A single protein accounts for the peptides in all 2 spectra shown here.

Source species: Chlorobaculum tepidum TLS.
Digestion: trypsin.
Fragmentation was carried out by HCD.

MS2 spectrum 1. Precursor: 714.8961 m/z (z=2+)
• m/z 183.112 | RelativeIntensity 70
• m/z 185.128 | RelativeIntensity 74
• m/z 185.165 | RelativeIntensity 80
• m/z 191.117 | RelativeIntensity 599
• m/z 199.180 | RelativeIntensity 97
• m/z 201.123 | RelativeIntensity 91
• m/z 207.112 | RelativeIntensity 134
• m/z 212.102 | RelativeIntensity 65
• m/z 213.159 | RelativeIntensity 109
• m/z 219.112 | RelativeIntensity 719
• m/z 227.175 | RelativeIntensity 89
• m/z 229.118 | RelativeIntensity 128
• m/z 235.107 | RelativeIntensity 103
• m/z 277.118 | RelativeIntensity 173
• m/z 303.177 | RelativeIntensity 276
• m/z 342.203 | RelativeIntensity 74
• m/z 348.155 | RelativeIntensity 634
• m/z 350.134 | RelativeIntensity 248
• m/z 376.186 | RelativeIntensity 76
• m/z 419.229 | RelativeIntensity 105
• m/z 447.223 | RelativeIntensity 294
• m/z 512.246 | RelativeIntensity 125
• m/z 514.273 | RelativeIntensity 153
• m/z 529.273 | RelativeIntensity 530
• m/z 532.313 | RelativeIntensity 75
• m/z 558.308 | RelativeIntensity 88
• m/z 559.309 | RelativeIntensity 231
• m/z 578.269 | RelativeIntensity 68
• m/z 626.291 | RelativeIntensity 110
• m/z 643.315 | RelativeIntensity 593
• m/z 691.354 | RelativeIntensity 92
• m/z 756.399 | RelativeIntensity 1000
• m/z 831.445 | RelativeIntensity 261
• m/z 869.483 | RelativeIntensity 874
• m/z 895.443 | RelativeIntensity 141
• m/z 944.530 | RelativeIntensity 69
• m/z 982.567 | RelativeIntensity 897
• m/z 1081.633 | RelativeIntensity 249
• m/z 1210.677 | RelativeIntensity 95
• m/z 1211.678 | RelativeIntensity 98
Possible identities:
- AFEVLILNPEQR | 99%
Annotated peaks: {"756.399": "y6", "982.567": "y8", "869.483": "y7", "219.112": "b2", "348.155": "b3", "191.117": "a2", "643.315": "y5", "529.273": "y4", "447.223": "b4", "303.177": "y2", "1081.633": "y9", "277.118": "internal-FE", "229.118": "internal-EV", "512.246": "y4-NH3", "626.291": "y5-NH3", "213.159": "internal-VL", "419.229": "a4", "1211.678": "y10 iso1", "199.180": "internal-LI-CO", "1210.677": "y10", "201.123": "internal-EV-CO", "227.175": "internal-LI", "185.165": "internal-VL-CO", "376.186": "internal-FEV", "532.313": "y9-H2O^2", "342.203": "internal-EVL", "212.102": "internal-NP"}

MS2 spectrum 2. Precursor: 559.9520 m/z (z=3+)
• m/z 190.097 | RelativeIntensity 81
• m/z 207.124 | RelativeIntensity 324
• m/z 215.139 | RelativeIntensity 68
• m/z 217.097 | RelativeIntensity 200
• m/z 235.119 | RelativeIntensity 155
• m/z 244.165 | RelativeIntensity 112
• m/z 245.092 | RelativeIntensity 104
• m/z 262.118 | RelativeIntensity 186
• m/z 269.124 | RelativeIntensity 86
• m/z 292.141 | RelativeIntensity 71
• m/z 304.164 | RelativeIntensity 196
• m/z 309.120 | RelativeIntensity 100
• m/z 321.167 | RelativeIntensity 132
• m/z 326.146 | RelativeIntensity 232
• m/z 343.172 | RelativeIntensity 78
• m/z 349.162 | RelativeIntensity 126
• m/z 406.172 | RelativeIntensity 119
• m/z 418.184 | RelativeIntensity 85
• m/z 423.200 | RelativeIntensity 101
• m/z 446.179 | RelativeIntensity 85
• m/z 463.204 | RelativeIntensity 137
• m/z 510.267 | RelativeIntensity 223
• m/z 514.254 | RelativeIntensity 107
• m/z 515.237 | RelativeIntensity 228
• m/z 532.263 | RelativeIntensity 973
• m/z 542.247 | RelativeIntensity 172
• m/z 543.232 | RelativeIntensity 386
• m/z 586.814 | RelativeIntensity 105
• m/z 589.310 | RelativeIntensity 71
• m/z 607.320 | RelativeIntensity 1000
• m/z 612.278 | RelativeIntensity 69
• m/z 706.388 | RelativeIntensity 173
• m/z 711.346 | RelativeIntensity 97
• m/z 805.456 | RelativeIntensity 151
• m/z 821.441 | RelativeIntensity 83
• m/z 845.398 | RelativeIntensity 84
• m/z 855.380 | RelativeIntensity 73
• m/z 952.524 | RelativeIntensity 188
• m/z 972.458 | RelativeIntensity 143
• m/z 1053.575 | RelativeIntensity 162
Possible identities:
- FNPEHTFVVPTAYR | 99%
Annotated peaks: {"607.320": "y5", "510.267": "y4", "304.164": "y5^2", "952.524": "y8", "262.118": "b2", "706.388": "y6", "1053.575": "y9", "805.456": "y7", "972.458": "b8", "586.814": "y10-H2O^2", "245.092": "b2-NH3", "711.346": "internal-PEHTFV", "855.380": "b7-H2O", "589.310": "y5-H2O", "612.278": "internal-PEHTF"}

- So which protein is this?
  Glycosyl transferase (CT0219, Q8KFV2).

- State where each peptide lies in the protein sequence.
  FNPEHTFVVPTAYR (148-161), AFEVLILNPEQR (302-313).

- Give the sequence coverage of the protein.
  26 of the 354 residues, or 7%.